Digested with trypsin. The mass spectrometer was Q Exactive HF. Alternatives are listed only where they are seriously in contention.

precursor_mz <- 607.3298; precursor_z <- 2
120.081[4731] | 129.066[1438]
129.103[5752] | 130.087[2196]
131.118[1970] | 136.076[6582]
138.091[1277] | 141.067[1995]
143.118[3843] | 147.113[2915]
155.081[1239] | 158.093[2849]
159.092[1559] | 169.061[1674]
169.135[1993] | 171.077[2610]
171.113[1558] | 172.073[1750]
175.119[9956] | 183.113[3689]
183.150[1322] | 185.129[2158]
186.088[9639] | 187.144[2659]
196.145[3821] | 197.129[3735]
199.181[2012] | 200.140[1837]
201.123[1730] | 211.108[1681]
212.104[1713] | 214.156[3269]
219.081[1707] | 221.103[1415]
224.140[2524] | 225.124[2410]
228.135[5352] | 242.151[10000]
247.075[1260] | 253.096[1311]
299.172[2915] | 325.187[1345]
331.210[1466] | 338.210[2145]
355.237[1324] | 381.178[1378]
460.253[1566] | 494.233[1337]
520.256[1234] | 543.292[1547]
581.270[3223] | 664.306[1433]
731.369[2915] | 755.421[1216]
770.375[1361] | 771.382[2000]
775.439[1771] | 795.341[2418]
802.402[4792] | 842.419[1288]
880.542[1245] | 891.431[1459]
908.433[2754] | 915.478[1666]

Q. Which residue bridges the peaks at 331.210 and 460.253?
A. Subtraction gives 129.043, which matches the residue mass of glutamate (E) (129.043).

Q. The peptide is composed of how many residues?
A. 12 amino acid residues.

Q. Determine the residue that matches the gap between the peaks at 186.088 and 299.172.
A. A difference of 113.084 is observed; it matches leucine or isoleucine (L/I), residue mass 113.084.

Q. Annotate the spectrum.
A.
m/z 175.119: y1 +R
m/z 331.210: y3 +VG
m/z 460.253: y4 +E
m/z 731.369: y7 +GVD
m/z 802.402: y8 +A
m/z 186.088: b2 +AN
m/z 299.172: b3 +L
m/z 169.061: b2-17
m/z 158.093: a2
m/z 228.135: AGV internal
m/z 242.151: IAG internal
m/z 355.237: LIAG internal

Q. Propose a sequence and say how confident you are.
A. ANLIAGVDEVGR (confidence 0.99)

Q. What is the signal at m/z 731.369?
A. m/z 731.369 is y7: the last 7 residues (GVDEVGR), charge 1+.